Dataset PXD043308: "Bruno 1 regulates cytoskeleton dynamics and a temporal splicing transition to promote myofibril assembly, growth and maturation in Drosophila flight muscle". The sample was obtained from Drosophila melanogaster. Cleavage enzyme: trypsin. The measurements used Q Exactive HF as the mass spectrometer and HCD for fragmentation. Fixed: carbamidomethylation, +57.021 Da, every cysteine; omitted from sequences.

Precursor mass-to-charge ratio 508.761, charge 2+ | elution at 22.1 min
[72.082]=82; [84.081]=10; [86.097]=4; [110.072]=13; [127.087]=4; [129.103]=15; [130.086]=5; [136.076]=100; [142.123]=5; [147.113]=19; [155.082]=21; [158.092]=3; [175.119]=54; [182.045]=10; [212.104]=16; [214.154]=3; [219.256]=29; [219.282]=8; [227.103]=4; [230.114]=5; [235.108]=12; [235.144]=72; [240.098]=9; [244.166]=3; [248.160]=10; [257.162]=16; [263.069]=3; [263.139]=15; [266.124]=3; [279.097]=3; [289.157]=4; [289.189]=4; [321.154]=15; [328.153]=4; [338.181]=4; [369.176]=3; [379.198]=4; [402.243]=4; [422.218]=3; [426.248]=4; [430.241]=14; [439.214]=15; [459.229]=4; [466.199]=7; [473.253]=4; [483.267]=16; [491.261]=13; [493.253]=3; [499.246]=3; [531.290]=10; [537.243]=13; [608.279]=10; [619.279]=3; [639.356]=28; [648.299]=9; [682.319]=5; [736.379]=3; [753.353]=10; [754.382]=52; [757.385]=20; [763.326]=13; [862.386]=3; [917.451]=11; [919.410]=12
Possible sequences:
1. VYDGVGHAAK: 99%
Modified residues: none
Theoretical neutral mass: 1015.5087 Da
Intensity explained: 52%
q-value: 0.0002
Precursor neutral mass: 1015.507 Da
Peak annotations: imm. V (72.082); imm. K-NH3 (84.081); imm. H (110.072); y1-H2O+ (129.103); y1-NH3+ (130.086); imm. Y (136.076); y1+ (147.113); a2+ (235.144); b2+ (263.139); internal-GHA (266.124); internal-YD (279.097); y3+ (289.189); y8-NH3++ (369.176); y4+ (426.248); y9++ (459.229); y5+ (483.267); y7+ (639.356); y8-H2O+ (736.379); y8+ (754.382); y9+ (917.451)